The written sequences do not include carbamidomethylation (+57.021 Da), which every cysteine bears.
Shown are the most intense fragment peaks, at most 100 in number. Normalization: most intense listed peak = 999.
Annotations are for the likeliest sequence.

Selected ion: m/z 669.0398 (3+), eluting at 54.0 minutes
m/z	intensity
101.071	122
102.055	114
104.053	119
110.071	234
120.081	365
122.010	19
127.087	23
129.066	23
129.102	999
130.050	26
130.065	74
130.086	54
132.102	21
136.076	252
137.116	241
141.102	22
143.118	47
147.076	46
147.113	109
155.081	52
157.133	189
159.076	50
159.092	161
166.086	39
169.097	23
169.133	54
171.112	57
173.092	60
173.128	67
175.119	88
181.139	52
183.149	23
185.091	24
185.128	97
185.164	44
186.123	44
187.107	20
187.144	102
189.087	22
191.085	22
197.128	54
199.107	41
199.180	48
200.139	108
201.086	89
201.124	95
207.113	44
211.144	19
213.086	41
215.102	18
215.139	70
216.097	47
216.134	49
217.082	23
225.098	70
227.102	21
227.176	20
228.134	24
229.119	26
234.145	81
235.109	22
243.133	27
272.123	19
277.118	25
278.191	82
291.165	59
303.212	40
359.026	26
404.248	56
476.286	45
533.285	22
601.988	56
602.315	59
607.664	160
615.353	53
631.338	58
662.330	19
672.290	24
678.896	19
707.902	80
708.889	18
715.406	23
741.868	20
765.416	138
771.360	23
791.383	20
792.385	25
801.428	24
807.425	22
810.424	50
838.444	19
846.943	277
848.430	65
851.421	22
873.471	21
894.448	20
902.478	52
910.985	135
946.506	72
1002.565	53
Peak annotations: y1 +K 147.11, y2 +S 234.15, y3 +G 291.17, y4 +L 404.25, y5 +E 533.29, y6 +E 662.33, y7 +E 791.38, y12 2+ 707.90, y13 2+ +N[Deamidated] 765.42, y14 2+ +Y 846.94, y15 2+ +K 910.99, y15 3+ 607.66, y16 2+ +A 946.51, y16 3+ 631.34, b2 +LA 185.13, b4 +KY 476.29, b13 2+ 801.43, y1-H2O 129.10, y1-NH3 130.09, y2-H2O 216.13, y14-NH3 2+ 838.44, y15-NH3 2+ 902.48, a2 157.13, imm Q 101.07, imm E 102.06, imm Y 136.08
Candidate sequences:
* LAKYN[Deamidated]QLLRIEEELGSK [80%]
* LAKYNQ[Deamidated]LLRIEEELGSK [10%]
These differ only in where the modification sits.
Source protein: Alpha-enolase (ENO1, P06733)
Residues: 404-420
Protein's organism: Homo sapiens
Observed mass: 2004.098 Da

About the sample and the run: The biological material was derived from Homo sapiens. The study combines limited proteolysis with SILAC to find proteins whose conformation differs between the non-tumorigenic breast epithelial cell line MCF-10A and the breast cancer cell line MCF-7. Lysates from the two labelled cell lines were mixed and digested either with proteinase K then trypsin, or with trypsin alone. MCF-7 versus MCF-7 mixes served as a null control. Recorded for this sample: material: cell lysate; method: SILAC, Q Exactive; silac pair: MCF-10A vs MCF-7. For digestion, trypsin was used. Fragmentation was carried out by HCD.